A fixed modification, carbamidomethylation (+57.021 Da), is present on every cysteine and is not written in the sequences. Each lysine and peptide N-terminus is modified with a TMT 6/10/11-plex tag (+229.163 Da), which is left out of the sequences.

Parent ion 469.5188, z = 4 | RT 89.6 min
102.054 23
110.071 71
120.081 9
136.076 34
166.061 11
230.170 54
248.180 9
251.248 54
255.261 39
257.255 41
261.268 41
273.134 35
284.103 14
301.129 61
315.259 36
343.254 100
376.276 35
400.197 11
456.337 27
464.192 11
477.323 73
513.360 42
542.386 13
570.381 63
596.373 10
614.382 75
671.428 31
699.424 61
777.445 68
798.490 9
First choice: LLGGEVYHYHTK, 99%
Molecular formula: C82[13C]8H137N19[15N]2O22; Calculated monoisotopic mass: 1874.0456 Da; Precursor error: +0.3 ppm; Bond coverage: 10 of 11; Measured neutral mass: 1874.046 Da
Explained peaks: y1 = 376.276; y2 = 477.323; y3 = 614.382; y4 = 777.445; b1 = 343.254; b2 = 456.337; b3 = 513.360; b4 = 570.381; b5 = 699.424; b6 = 798.490; y3-18 = 596.373; a1 = 315.259; a4 = 542.386; a5 = 671.428; int(YH-28) = 273.134; int(YH) = 301.129; int(VYH) = 400.197; int(YHY) = 464.192; E immonium = 102.054; H immonium = 110.071; Y immonium = 136.076; whole tag = 230.170

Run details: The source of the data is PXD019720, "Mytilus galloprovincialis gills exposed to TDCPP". The sample originates from Mytilus galloprovincialis. Recorded for this sample: run type: fraction series; material: gills; mixed conditions: control, solvent control (acetone) and TDCPP 10 µg/L at 7 and 28 days; extract: high pH reversed-phase peptide fraction; fraction: fraction 6. Proteolysis was carried out with trypsin. MS/MS acquired on LTQ Orbitrap Elite.